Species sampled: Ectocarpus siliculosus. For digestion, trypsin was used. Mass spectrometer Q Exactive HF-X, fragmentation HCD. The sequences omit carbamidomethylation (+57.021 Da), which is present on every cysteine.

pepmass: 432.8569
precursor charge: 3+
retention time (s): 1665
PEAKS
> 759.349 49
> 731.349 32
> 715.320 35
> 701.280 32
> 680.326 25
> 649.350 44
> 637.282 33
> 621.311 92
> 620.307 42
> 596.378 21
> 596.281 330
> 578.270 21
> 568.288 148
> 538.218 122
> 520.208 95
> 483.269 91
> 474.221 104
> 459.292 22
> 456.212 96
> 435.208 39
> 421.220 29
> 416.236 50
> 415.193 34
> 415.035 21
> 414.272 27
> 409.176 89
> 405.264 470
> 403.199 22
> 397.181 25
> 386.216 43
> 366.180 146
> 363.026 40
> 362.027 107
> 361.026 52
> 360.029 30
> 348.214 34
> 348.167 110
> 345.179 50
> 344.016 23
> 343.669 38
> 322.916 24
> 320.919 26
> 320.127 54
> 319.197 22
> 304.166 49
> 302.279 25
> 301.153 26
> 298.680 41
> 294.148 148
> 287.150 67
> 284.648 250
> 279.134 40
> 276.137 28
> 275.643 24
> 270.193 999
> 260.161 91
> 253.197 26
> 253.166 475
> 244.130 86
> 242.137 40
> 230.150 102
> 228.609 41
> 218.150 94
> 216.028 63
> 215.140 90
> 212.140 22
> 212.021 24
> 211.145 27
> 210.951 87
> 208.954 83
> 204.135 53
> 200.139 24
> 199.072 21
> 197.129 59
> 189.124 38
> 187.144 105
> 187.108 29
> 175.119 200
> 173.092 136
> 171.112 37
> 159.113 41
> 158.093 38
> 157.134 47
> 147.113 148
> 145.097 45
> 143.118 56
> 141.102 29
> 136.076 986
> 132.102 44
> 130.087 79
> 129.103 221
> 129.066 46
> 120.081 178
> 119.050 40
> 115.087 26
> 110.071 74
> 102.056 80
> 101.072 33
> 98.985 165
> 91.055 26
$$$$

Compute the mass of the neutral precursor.
Neutral mass = 3 × (m/z − 1.00728) = 1295.549 Da.

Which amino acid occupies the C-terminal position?
Lysine, i.e. K.

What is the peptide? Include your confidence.
#1 FREYYEDM[Oxidation]K [confident]

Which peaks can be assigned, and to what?
E immonium = 102.06 | F immonium = 120.08 | y1-18 = 129.10 | y1-17 = 130.09 | Y immonium = 136.08 | y1 = 147.11 | y2-64 = 230.15 | y2-18 = 276.14 | b2-17 = 287.15 | y2 = 294.15 | y3-64 = 345.18 | y3 = 409.18 | y4-64 = 474.22 | y4-18 = 520.21 | y4 = 538.22 | a4 = 568.29 | b4-18 = 578.27 | b4 = 596.28 | y5-64 = 637.28 | y5 = 701.28 | a5 = 731.35 | b5 = 759.35

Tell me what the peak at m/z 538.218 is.
m/z 538.218 is identified as y4, representing the last 4 residues (EDMK), charge 1+.